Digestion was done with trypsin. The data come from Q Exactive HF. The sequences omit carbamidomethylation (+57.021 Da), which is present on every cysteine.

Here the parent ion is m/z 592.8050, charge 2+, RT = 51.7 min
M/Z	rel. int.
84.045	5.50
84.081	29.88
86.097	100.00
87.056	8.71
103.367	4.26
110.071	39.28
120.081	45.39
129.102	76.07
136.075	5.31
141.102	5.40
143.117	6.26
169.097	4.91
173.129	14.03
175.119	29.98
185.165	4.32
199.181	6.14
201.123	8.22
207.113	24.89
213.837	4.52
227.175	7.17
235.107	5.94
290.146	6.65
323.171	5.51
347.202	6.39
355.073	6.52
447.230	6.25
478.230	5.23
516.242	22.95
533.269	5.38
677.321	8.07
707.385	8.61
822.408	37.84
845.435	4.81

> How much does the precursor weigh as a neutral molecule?
With 1.00728 as the proton mass, (m/z − 1.00728) × 2 = 1183.595 Da.

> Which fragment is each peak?
  175.119 y1
  447.230 y5
  707.385 y7
  822.408 y8
  235.107 b2
  478.230 b4
  207.113 a2
  84.081 immonium K-NH3
  86.097 immonium L/I
  120.081 immonium F

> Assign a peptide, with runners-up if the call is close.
{"SFKDLFGGASR": 0.99}

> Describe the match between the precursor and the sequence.
Expected m/z 592.8066; deviation -2.6 ppm.

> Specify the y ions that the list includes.
y1, y5, y7 and y8.

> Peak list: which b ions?
b2 and b4.

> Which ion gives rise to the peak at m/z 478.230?
That's b4 at m/z 478.230, in other words the first 4 residues (SFKD), charge 1+.